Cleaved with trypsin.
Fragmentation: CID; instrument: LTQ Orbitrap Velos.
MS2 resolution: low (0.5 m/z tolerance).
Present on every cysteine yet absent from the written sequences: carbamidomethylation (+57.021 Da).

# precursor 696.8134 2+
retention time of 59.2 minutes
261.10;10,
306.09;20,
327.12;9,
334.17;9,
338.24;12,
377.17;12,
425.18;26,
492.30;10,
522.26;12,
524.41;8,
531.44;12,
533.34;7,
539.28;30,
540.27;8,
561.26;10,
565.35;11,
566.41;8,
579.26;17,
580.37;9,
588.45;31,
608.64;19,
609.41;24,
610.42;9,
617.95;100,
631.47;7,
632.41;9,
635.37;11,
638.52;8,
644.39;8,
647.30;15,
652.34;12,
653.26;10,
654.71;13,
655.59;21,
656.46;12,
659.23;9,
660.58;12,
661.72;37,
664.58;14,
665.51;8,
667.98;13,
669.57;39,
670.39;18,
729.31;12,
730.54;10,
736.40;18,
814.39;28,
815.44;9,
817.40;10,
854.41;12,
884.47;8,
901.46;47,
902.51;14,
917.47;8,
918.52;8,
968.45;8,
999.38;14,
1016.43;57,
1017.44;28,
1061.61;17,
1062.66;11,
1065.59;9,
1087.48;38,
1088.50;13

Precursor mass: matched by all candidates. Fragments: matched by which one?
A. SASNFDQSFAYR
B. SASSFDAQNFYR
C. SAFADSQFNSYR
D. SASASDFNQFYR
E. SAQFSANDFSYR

SAFADSQFNSYR, choice C.

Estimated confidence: high
What each peak is:
y10 2+: 617.95
y8: 1016.43
y7: 901.46
y9: 1087.48
y4: 539.28
y6: 814.39
y8 iso1: 1017.44
y3: 425.18
b3: 306.09
b6: 579.26
y7 iso1: 902.51
y8-NH3: 999.38
y9 iso1: 1088.50
b4: 377.17
y2: 338.24
b8: 854.41
y4-NH3: 522.26
b5: 492.30
b6-H2O: 561.26
y6 iso1: 815.44
b9: 968.45
y11-H2O 2+: 644.39
y7-NH3: 884.47
y4 iso1: 540.27